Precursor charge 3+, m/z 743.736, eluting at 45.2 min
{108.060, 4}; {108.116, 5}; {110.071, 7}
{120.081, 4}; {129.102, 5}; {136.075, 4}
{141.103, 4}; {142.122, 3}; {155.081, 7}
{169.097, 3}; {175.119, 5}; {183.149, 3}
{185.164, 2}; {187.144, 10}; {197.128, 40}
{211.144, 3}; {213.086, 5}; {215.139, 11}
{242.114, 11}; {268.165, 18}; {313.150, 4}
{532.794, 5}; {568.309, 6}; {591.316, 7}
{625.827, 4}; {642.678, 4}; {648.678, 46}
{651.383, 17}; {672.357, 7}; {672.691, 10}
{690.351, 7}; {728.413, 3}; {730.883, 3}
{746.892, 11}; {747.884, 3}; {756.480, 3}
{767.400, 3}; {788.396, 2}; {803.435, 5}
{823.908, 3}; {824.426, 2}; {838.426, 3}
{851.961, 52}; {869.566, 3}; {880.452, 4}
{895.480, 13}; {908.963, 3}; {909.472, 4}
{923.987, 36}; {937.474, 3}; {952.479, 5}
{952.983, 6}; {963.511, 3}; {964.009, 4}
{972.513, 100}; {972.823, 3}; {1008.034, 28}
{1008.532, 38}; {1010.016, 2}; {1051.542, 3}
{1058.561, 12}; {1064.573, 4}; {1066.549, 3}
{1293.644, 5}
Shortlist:
  LTAPGSPLLEADRAADYILSR [near certain]
Modified residues: none; Molecular formula: C98H161N27O32; Explained intensity: 81%; Source protein: Nucleoside-diphosphate sugar epimerase (Amuc_0441, B2UNG7); Species: Akkermansia muciniphila; Observed mass: 2228.186 Da
Marked peaks: 136.075 is imm Y, 141.103 is AP-28 internal, 155.081 is PG internal, 169.097 is AP internal, 175.119 is y1, 183.149 is PL-28 internal, 187.144 is a2, 197.128 is b2-18, 211.144 is PL internal, 215.139 is b2, 242.114 is PGS internal, 268.165 is b3-18, 313.150 is APGS internal, 532.794 is y9^2, 625.827 is y11^2, 648.678 is y18^3, 651.383 is y5, 672.357 is y19^3, 672.691 is y19^3 M+1, 690.351 is y12^2, 746.892 is y13^2, 803.435 is y14^2, 851.961 is y15^2, 895.480 is y16^2, 923.987 is y17^2, 963.511 is y18-18^2, 964.009 is y18-17^2, 972.513 is y18^2, 1008.034 is y19^2, 1008.532 is y19^2 M+1, 1058.561 is y20^2

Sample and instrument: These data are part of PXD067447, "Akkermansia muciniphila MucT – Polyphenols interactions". Sample: Akkermansia muciniphila ATCC BAA-835. Sample conditions: strain: MucT (ATCC BAA-835); material: cells; medium: basal medium; treatment: vehicle control; time: 21 h. Protease for the digest: trypsin. Acquired on Orbitrap Exploris 480 with HCD.